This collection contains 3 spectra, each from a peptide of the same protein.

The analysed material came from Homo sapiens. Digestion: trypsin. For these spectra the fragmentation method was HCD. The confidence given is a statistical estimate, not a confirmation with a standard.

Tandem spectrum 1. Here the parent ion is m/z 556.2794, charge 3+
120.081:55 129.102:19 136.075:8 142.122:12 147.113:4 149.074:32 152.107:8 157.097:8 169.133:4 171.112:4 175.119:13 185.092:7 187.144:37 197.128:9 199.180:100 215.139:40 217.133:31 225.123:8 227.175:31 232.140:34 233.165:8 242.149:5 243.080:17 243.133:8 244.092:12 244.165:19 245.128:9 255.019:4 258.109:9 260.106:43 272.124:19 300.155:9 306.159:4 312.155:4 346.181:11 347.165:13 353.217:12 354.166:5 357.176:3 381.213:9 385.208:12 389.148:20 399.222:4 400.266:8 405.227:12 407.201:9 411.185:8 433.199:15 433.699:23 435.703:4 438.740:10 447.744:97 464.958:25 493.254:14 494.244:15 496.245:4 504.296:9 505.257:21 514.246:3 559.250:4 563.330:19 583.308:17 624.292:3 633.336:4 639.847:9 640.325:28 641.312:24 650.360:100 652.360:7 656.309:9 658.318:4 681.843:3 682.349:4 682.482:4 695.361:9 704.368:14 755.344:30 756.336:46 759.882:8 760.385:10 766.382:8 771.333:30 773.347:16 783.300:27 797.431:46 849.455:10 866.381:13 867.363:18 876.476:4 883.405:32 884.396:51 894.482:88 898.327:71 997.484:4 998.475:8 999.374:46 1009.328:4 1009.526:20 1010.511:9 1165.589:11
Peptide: MQELGVDPFSYRPK, confident
Ion assignments: 650.360 y(5) | 447.744 y(7)^2 | 894.482 y(7) | 120.081 imm F | 797.431 y(6) | 260.106 b(2) | 215.139 int. EL-CO | 217.133 int. PF-CO | 755.344 b(7)-H2O | 505.257 y(8)^2 | 389.148 b(3) | 272.124 int. GVD | 563.330 y(4) | 129.102 y(1)-H2O | 244.165 y(2) | 243.080 b(2)-NH3 | 583.308 y(10)^2 | 773.347 b(7) | 704.368 y(12)^2 | 385.208 int. LGVD | 1165.589 y(10) | 760.385 y(13)-NH3^2 M+1 | 438.740 y(7)-H2O^2 | 407.201 int. SYR | 258.109 int. QE | 245.128 int. PF | 695.361 y(12)-H2O^2 | 639.847 y(11)^2 | 300.155 int. ELG | 243.133 int. EL | 400.266 y(3) | 136.075 imm Y | 225.123 int. EL-H2O | 759.882 y(13)-NH3^2 | 157.097 int. GV | 171.112 int. LG | 658.318 b(6) | 312.155 int. VDP | 399.222 y(6)^2 | 559.250 b(5) | 147.113 y(1) | 876.476 y(7)-H2O | 633.336 y(5)-NH3

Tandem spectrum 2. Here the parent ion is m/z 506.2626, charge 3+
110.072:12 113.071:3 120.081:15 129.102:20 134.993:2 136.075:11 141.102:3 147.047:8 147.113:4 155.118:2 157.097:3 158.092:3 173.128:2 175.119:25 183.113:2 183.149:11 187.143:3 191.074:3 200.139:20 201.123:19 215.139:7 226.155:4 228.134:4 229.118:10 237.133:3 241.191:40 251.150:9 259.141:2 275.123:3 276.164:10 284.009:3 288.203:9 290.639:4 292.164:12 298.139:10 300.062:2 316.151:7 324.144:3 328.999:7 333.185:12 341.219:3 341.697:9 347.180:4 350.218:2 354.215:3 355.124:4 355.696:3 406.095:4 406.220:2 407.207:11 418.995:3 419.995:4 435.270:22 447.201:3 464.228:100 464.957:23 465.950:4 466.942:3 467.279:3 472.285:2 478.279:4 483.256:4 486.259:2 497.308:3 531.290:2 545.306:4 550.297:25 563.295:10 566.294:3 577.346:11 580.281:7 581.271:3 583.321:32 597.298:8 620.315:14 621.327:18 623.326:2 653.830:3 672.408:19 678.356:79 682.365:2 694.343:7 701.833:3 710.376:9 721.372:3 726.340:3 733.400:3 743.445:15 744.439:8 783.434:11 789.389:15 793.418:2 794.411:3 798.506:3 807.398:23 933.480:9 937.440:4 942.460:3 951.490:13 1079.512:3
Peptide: PKQENLEGADFLR, confident
Ion assignments: 678.356 y(6) | 175.119 y(1) | 550.297 y(4) | 807.398 y(7) | 435.270 y(3) | 120.081 imm F | 789.389 y(7)-H2O | 710.376 b(6) | 288.203 y(2) | 597.298 b(5) | 226.155 b(2) | 290.639 b(5)-NH3^2 | 347.180 b(6)-NH3^2 | 483.256 b(4) | 355.696 b(6)^2 | 354.215 b(3) | 158.092 y(1)-NH3

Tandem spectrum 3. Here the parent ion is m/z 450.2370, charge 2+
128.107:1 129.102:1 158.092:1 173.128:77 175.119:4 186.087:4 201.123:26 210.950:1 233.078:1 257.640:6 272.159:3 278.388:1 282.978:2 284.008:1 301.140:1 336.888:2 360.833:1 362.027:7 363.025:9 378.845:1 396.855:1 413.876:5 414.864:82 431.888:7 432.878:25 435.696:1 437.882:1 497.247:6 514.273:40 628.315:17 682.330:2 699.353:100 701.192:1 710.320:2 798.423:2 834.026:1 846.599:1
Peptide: TVANPNQR, confident
Ion assignments: 699.353 y(6) | 173.128 a(2) | 514.273 y(4) | 201.123 b(2) | 628.315 y(5) | 257.640 y(4)^2 | 497.247 y(4)-NH3 | 186.087 int. AN | 175.119 y(1) | 272.159 b(3) | 682.330 y(6)-NH3 | 798.423 y(7) | 158.092 y(1)-NH3

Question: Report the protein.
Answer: Myogenic factor 6 (MYF6, P23409).

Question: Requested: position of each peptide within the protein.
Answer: TVANPNQR (120-127), MQELGVDPFSYRPK (157-170), PKQENLEGADFLR (169-181).

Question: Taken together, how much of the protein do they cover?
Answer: The peptides cover 33 of the 242 residues, i.e. 14%.